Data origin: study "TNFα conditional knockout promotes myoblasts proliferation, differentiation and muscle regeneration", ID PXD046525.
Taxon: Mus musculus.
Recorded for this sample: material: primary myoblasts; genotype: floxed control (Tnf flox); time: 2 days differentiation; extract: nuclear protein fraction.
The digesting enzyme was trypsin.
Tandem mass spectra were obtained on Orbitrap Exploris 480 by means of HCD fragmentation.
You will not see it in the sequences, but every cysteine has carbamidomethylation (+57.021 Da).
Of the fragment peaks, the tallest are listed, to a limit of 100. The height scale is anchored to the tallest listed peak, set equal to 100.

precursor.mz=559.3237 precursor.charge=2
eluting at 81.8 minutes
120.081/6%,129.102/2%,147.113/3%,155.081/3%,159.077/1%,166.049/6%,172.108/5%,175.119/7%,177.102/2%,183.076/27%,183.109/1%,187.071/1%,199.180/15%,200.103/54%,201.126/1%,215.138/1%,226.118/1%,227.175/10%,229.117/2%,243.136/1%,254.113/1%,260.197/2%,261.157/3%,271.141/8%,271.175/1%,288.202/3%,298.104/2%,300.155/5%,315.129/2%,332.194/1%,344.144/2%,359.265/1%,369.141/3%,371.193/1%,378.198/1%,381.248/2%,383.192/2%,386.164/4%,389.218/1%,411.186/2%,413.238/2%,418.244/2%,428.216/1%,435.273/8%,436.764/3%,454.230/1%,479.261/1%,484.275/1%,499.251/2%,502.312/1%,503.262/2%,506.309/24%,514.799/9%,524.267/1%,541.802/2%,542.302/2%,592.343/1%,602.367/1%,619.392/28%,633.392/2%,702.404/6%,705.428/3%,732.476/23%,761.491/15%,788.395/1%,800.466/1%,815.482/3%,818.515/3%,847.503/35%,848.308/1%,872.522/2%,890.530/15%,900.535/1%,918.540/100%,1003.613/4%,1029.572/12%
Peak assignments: 175.119 = y1 +R | 288.202 = y2 +L | 435.273 = y3 +F | 506.309 = y4 +A | 619.392 = y5 +L | 732.476 = y6 +L | 847.503 = y7 +D | 918.540 = y8 +A | 200.103 = b2 +AQ | 271.141 = b3 +A | 386.164 = b4 +D | 499.251 = b5 +L | 271.175 = y2-17 | 418.244 = y3-17 | 602.367 = y5-17 | 900.535 = y8-18 | 1029.572 = y9-17 | 514.799 = y9-18^2 | 183.076 = b2-17 | 254.113 = b3-17 | 369.141 = b4-17 | 172.108 = a2 | 199.180 = int LL-28 | 227.175 = int LL | 229.117 = int DL | 315.129 = int QAD | 428.216 = int QADL | 120.081 = imm F
Leading candidate: AQADLLAFLR
Estimated confidence: secure, 99%
Monoisotopic mass: 1116.6291 Da; Precursor error: +3.3 ppm; Bond coverage: 8 of 9; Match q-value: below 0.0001; Taxon: Mus musculus
Another precursor seems to contribute: DALLLIFANK (2+, m/z 559.34): 147.113 = y1 | 187.071 = b2 | 261.157 = y2 | 300.155 = b3 | 332.194 = y3 | 413.238 = b4 | 479.261 = y4 | 592.343 = y5 | 705.428 = y6 | 818.515 = y7